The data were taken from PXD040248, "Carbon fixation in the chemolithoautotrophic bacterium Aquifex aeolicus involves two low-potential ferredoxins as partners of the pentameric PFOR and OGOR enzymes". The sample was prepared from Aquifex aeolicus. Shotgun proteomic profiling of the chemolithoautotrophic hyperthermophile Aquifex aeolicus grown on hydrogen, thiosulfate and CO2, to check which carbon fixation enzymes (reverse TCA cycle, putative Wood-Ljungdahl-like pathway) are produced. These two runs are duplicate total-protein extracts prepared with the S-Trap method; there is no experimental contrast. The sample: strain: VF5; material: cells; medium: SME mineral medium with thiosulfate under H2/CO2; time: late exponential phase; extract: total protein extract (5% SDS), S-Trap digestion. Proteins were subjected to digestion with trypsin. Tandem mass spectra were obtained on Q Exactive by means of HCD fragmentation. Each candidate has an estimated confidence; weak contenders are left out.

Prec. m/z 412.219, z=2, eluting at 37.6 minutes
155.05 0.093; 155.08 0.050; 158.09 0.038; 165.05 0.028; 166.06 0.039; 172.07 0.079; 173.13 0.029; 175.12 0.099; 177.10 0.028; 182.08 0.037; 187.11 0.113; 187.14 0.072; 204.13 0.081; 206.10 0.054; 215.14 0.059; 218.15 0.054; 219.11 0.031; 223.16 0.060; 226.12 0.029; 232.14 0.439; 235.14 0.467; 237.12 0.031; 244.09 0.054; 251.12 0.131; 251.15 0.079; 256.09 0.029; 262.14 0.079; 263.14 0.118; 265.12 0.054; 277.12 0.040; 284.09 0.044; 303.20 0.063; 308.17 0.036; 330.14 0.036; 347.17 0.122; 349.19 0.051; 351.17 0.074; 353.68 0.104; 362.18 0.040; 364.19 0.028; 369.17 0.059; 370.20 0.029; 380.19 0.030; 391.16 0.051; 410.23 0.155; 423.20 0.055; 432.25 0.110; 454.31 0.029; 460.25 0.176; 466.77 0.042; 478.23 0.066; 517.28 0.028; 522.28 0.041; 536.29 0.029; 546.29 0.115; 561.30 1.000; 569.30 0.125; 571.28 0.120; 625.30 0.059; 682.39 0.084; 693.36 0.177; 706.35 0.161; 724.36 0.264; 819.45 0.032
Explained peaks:
y(1)-NH3+: 158.09
y(1)+: 175.12
int TI-CO: 187.14
int TI: 215.14
y(2)+: 232.14
a(2)+: 235.14
int YT-CO: 237.12
b(2)+: 263.14
int YT: 265.12
y(3)-NH3+: 330.14
y(3)+: 347.17
y(6)-H2O++: 353.68
b(3)+: 364.19
y(4)+: 460.25
y(5)+: 561.30
y(6)-H2O+: 706.35
y(6)+: 724.36
Sequence: VYTIDGR
Match confidence: high
Formula: C36H58N10O12
Share of listed intensity explained: 52%
Bonds covered: 6 of 6
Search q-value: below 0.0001
Protein match: Thioredoxin reductase (trxB, O66790)
Protein positions: 103-109
Precursor neutral mass: 822.423 Da
Likely also present: GNEIHIHGIDK/3 at m/z 411.55, with b(2)+ 172.07, y(2)+ 262.14, y(4)+ 432.25, y(5)+ 569.30, y(6)+ 682.39, y(7)+ 819.45